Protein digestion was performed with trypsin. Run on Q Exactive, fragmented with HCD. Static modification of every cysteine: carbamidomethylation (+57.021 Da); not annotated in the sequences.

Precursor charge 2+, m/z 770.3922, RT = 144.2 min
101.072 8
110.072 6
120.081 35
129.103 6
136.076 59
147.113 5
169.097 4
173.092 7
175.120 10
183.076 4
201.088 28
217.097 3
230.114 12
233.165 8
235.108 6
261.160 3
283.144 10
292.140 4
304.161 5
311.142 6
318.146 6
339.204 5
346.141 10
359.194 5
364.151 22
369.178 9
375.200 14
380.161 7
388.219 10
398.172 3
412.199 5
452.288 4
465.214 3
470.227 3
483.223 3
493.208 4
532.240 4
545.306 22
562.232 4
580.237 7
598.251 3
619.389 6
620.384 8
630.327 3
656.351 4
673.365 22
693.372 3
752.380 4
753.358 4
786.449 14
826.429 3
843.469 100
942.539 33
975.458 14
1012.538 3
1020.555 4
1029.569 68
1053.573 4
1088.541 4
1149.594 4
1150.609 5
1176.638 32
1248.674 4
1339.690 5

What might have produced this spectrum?
EAYFSVGLQGIAER (99%)

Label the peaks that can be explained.
imm Q = 101.072; imm F = 120.081; imm Y = 136.076; a2 = 173.092; y1 = 175.120; b2-H2O = 183.076; b2 = 201.088; internal-AY = 235.108; internal-YF-CO = 283.144; y2 = 304.161; internal-YF = 311.142; b3-H2O = 346.141; b3 = 364.151; y3 = 375.200; internal-YFS-H2O = 380.161; internal-YFS = 398.172; b4-H2O = 493.208; y5 = 545.306; b5-H2O = 580.237; b5 = 598.251; y6 = 673.365; y7 = 786.449; y8 = 843.469; y9 = 942.539; y10-NH3 = 1012.538; y10 = 1029.569; y11 = 1176.638

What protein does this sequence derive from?
Presequence protease, mitochondrial (PITRM1, A0A8V0XRX1, Gallus gallus), residues 383 to 396.

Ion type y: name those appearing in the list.
y1, y2, y3, y5, y6, y7, y8, y9, y10 and y11.